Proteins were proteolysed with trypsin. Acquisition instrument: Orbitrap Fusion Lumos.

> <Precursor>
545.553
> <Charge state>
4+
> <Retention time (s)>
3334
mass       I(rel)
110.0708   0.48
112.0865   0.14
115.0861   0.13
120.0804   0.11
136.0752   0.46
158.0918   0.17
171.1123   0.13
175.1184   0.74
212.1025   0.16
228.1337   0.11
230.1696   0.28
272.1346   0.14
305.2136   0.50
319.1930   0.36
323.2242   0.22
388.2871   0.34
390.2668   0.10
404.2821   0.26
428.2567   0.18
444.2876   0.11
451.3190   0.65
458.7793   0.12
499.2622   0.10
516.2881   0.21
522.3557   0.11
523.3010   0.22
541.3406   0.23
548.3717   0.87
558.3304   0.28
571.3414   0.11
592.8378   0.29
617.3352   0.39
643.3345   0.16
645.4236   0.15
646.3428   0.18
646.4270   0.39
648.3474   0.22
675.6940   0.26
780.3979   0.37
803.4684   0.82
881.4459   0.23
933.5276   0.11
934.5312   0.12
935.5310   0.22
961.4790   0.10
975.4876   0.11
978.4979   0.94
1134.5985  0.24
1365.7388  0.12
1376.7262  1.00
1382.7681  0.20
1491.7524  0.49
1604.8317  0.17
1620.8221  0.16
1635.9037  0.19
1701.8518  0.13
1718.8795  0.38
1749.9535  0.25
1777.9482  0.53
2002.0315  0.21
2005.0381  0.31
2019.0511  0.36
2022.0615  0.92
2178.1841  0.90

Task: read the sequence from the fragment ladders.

Precursor (4+) at m/z 545.553: neutral mass 2178.183 Da.

For the y series, read from the C-terminus and start from water plus a proton (19.018):
y1 175.1184: +156.1006 = R
y? 516.2881: +341.1697 = a gap (residues unknown)
y? 617.3352: +101.0471 = T
y? 780.3979: +163.0627 = Y
y? 881.4459: +101.0480 = T
y? 978.4979: +97.0520 = P
y? 1134.5985: +156.1006 = R
y? 1376.7262: +242.1277 = a gap that fits E + L/I (order open)
y? 1491.7524: +115.0262 = D
y? 1604.8317: +113.0793 = L/I
y? 1718.8795: +114.0478 = N
Intact peptide (MH+) less the final y ion: 460.31 = R with the terminal +304.21

b ladder from the N-terminus, baseline proton = 1.007:
b? 803.4684: +802.4611 = a gap (residues unknown)
b? 1777.9482: +974.4798 = a gap (residues unknown)
Step from the last b ion to MH+ less water: 383.23 = a gap (residues unknown)

From b 1777.9482, y 516.2881 and the neutral mass: 114.04 = N
From b 1777.9482, y 175.1184 and the neutral mass: 227.13 = a gap that fits A + R, or L/I + N, or Q + V (order open)

Result: (tmtpro)-RNLD[gap 242.1277]RPTYTN[gap 227.13]R, incomplete where a mass is shown. L = Leu or Ile.

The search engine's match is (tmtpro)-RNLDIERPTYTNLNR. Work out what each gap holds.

IE accounts for the 242.1277 gap (calc. 242.127).
LN accounts for the 227.13 gap (calc. 227.127).
The peptide's calculated mass is 2178.183 Da.

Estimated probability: 99%
Peak labels: imm(R-NH3) = 112.0865; imm(Y) = 136.0752; y1-NH3 = 158.0918; y1 = 175.1184; internal NL = 228.1337; y2-NH3 = 272.1346; intact tag = 305.2136; b5(2+) = 458.7793; y4-NH3 = 499.2622; y4 = 516.2881; b6(2+) = 523.3010; b2-NH3 = 558.3304; b7-NH3(2+) = 592.8378; y5 = 617.3352; y6 = 780.3979; b4 = 803.4684; y7 = 881.4459; y8-NH3 = 961.4790; y8 = 978.4979; y9 = 1134.5985; y11 = 1376.7262; b9-NH3 = 1382.7681; y12 = 1491.7524; y13 = 1604.8317; y14-NH3 = 1701.8518; y14 = 1718.8795; a12 = 1749.9535; b12 = 1777.9482